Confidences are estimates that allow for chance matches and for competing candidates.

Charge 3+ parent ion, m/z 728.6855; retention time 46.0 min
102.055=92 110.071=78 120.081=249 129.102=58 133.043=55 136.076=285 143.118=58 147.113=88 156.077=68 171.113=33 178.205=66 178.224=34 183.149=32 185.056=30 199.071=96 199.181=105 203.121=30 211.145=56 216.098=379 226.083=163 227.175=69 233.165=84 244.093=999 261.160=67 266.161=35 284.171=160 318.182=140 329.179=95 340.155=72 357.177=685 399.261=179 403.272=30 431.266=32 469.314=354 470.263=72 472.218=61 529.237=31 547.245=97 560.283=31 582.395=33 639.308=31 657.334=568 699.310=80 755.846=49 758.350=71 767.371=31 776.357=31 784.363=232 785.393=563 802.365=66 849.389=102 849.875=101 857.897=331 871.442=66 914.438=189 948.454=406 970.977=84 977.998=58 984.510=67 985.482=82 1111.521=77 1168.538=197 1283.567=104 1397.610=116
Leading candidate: NEIIFGLNDGYYGAPFEHK [firm, 99%]
Formula: C102H142N24O30
Calculated mass: 2183.0324 Da
Intensity explained: 79%
Cleavages seen: 15 of 18
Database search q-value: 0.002
Peptide ends: one end was not made by the enzyme
Order not shown by the fragments: N1-E2, G13-A14, F16-E17
Peak identities: y1+ 147.113, y2+ 284.171, y4+ 560.283, y5+ 657.334, y7+ 785.393, y8+ 948.454, y9+ 1111.521, y10+ 1168.538, y11+ 1283.567, y12+ 1397.610, y12++ 699.310, y13++ 755.846, y14++ 784.363, y15++ 857.897, y16++ 914.438, y17++ 970.977, b2+ 244.093, b3+ 357.177, b4+ 470.263, y1-H2O+ 129.102, y2-H2O+ 266.161, y15-NH3++ 849.389, b2-H2O+ 226.083, b3-NH3+ 340.155, a2+ 216.098, internal GL-CO 143.118, internal GL 171.113, internal II-CO 199.181, internal II 227.175, internal IF-CO 233.165, internal IF 261.160, internal IFG 318.182, internal IIFG 431.266, E immonium 102.055, H immonium 110.071, F immonium 120.081, Y immonium 136.076

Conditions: Recorded for this sample: run type: standard; material: synthetic tryptic peptide pool. Acquired on Orbitrap Fusion ETD with HCD. The peptides are synthetic standards.